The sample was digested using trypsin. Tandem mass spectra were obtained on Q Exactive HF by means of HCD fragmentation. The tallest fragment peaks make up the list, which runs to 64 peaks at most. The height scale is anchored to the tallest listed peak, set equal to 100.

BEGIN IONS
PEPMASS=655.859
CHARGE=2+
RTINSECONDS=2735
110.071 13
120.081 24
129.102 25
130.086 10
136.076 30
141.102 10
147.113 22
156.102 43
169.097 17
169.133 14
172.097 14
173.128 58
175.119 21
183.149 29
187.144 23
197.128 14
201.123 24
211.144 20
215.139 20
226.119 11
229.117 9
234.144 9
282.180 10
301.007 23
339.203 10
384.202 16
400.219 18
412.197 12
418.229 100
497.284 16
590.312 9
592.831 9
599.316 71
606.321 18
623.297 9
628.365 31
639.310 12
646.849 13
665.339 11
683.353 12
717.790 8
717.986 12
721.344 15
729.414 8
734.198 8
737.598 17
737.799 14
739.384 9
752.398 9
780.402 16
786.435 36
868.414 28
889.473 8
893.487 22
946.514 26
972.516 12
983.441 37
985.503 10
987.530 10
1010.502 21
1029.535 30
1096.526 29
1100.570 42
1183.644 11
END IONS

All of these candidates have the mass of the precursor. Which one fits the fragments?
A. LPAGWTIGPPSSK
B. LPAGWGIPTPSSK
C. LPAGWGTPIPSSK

LPAGWGTPIPSSK, option C.

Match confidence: 99%
Fragment matches: y1 +K at 147.113, y2 +S at 234.144, y4 +PS at 418.229, y6 +PI at 628.365, y7 +T at 729.414, y8 +G at 786.435, y9 +W at 972.516, y10 +G at 1029.535, y11 +A at 1100.570, y12++ +P at 599.316, b2 +LP at 211.144, b3 +A at 282.180, b4 +G at 339.203, b7 +WGT at 683.353, b8 +P at 780.402, b9 +I at 893.487, y1-H2O at 129.102, y1-NH3 at 130.086, y4-H2O at 400.219, y12-H2O++ at 590.312, b7-H2O at 665.339, a2 at 183.149, precursor-H2O++ at 646.849, internal PA-CO at 141.102, internal PA at 169.097, internal PAG at 226.119, internal PAGW at 412.197